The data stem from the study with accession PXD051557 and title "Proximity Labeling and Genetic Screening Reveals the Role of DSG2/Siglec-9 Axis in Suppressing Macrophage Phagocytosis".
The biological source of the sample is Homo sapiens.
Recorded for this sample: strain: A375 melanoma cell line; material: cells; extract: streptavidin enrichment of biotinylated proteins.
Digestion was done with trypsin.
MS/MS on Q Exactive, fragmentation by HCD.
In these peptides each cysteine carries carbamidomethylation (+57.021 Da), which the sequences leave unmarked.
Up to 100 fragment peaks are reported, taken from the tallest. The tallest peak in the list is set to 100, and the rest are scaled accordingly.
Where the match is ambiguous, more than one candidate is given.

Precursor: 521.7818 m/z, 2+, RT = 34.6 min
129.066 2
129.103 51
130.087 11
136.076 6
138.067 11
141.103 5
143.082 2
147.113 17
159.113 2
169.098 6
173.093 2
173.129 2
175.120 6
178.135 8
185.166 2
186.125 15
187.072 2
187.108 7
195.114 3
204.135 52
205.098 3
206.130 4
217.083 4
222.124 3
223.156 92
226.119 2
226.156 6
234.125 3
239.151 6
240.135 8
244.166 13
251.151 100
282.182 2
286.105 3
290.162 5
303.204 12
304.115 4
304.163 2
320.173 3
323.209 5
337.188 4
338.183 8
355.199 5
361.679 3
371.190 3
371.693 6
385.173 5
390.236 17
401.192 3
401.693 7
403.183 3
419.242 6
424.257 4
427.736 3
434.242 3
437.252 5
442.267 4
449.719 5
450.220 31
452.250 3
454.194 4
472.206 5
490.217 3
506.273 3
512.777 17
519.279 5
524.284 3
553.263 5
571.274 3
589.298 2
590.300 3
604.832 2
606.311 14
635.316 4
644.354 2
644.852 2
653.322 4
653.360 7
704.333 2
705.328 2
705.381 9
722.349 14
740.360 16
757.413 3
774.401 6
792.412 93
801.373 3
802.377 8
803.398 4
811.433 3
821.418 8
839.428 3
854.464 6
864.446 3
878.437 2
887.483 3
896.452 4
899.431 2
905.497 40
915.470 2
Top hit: HLSVSLSSGR
Confidence in the match: 90%
PTMs: none
Theoretical neutral mass: 1041.5567 Da
Intensity explained: 43%
Cleavages seen: 7 of 9
Protein's organism: Homo sapiens
Observed mass: 1041.549 Da
Residues whose order the peaks leave open: L6-S8
Peak assignments:
159.113  internal SV-CO
169.098  internal SV-H2O
175.120  y1
187.108  internal SV
223.156  a2
251.151  b2
320.173  b3-H2O
338.183  b3
419.242  b4-H2O
437.252  b4
506.273  b5-H2O
512.777  prec-H2O 2+
524.284  b5
589.298  y6-NH3
705.381  y7
774.401  y8-H2O
792.412  y8
811.433  b8
905.497  y9